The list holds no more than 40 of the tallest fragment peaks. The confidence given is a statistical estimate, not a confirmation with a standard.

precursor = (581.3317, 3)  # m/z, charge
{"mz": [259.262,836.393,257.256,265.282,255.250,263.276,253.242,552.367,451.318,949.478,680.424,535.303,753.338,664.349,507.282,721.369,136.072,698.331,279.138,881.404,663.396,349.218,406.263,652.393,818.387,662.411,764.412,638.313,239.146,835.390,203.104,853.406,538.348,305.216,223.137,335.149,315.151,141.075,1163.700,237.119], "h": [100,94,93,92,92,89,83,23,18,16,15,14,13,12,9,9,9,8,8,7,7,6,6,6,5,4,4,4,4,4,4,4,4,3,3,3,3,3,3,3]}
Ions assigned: y1+ +K[TMTpro] (451.318) | y2+ +T (552.367) | y3+ +Q (680.424) | b1+ +[TMTpro]-T (406.263) | b2+ +E (535.303) | b3+ +E (664.349) | b4+ +G (721.369) | b5+ +D (836.393) | b6+ +L (949.478) | y3-H2O+ (662.411) | y3-NH3+ (663.396) | b5-H2O+ (818.387) | tag ion (305.216)
Sequence: [TMTpro]-TEEGDLLQTK[TMTpro] (confident)
Calculated mass: 1740.9755 Da
Mass error: -1.3 ppm
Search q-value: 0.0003
Protein match: Structural maintenance of chromosomes protein (Smc2, A0A9J7JAN7)
Position in protein: 723-732
Order not shown by the fragments: none
Looks chimeric with: [TMTpro]-SDMDQIVNSK[TMTpro] (3+), giving y2+ (538.348) | b3+ (638.313) | y3+ (652.393) | b4+ (753.338) | b5+ (881.404)

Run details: Sample origin: Cricetulus griseus. Conditions of this sample: run type: fraction series; strain: CHO-K1 GS; material: cells; extract: tryptic peptides, high pH reversed-phase fraction; fraction: fraction 2. Digest: trypsin. For these measurements the instrument was timsTOF Pro.